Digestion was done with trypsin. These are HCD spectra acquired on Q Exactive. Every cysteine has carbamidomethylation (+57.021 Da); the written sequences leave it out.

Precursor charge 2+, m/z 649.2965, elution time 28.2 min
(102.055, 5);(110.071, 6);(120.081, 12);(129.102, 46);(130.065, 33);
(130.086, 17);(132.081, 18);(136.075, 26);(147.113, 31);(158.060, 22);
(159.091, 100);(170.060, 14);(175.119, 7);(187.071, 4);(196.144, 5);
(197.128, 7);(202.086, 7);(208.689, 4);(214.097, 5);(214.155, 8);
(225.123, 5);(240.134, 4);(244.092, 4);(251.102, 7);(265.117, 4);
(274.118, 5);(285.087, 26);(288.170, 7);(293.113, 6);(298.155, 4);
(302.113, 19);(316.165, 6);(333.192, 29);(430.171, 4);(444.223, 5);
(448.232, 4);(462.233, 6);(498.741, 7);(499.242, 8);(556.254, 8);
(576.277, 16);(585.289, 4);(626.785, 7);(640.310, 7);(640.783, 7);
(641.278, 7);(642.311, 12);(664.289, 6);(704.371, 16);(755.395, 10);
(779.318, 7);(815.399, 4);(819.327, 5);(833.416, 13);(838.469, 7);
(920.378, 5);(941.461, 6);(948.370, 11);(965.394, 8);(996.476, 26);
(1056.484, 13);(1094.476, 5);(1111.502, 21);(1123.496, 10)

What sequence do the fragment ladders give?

The neutral mass calculated from the precursor m/z 649.2965 and charge 2+ is 1296.578 Da.

From the C-terminus, the y series, with water plus one proton (19.018) as its origin:
y1 147.113: +128.095 = K
y2 333.192: +186.079 = W
y3 462.233: +129.041 = E
y4 576.277: +114.044 = N
y5 704.371: +128.094 = K
y6 833.416: +129.045 = E
y7 996.476: +163.060 = Y
y8 1111.502: +115.026 = D
Intact peptide (MH+) less the final y ion: 186.08 = W

In the b series, reading runs from the N-terminus and begins at a proton (1.007):
b2 302.113: +301.106 = a gap (could be D + W, in either order)
b 965.394: +663.281 = a gap, left open
MH+ less water exceeds the last b ion by 314.18, corresponding to a gap (could be K + W, in either order)

WDYEKNEWK is the matched peptide, and its calculated mass is 1296.578 Da.

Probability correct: 99%
Peak assignments: 102.055: E immonium | 129.102: y1-H2O | 130.086: y1-NH3 | 136.075: Y immonium | 147.113: y1 | 159.091: W immonium | 244.092: internal-NE | 265.117: internal-YE-CO | 274.118: a2 | 293.113: internal-YE | 302.113: b2 | 316.165: y2-NH3 | 333.192: y2 | 430.171: internal-NEW | 444.223: y3-H2O | 462.233: y3 | 498.741: y7^2 | 499.242: y7^2 13C | 556.254: y8^2 | 576.277: y4 | 640.783: p-NH3^2 | 704.371: y5 | 815.399: y6-H2O | 819.327: b6-NH3 | 833.416: y6 | 948.370: b7-NH3 | 965.394: b7 | 996.476: y7 | 1094.476: y8-NH3 | 1111.502: y8